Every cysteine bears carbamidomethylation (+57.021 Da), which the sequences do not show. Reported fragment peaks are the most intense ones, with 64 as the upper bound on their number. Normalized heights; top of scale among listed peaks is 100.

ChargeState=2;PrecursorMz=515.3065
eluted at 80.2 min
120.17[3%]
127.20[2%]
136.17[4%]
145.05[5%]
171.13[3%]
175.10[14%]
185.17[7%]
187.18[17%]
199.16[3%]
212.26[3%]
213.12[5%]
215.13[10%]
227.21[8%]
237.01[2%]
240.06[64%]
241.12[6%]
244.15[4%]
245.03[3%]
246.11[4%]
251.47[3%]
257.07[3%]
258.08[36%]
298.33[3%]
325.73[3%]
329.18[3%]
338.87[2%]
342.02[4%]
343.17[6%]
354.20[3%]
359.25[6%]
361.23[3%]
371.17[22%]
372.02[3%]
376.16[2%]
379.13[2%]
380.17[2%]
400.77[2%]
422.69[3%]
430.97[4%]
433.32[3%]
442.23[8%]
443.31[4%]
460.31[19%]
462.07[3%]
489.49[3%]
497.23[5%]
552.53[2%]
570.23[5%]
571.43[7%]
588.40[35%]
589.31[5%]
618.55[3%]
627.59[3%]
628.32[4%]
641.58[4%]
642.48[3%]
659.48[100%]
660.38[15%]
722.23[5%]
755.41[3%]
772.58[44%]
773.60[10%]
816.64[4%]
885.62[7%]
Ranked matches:
- [Carbamyl]-TLLAQTLAR: probable
Mods: carbamylation on the N-terminus; Calculated mass: 1028.5978 Da; Intensity explained: 68%; Backbone bonds with an ion: 8 of 8; From protein: ATP-dependent Clp protease ATP-binding subunit ClpX (clpX, A9W5F6)
Annotation:
m/z 145.05: b1
m/z 175.10: y1
m/z 240.06: b2-H2O
m/z 246.11: y2
m/z 258.08: b2
m/z 343.17: a3
m/z 359.25: y3
m/z 371.17: b3
m/z 372.02: b3 13C
m/z 460.31: y4
m/z 588.40: y5
m/z 589.31: y5 13C
m/z 659.48: y6
m/z 660.38: y6 13C
m/z 755.41: y7-NH3
m/z 772.58: y7
m/z 773.60: y7 13C
m/z 885.62: y8

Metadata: The biological material was derived from Methylorubrum extorquens PA1. Conditions of this sample: strain: PA1; material: bacterial cells. Proteolysis: trypsin. Measured on Orbitrap Fusion (HCD). Fragment m/z values are accurate only to about 0.5.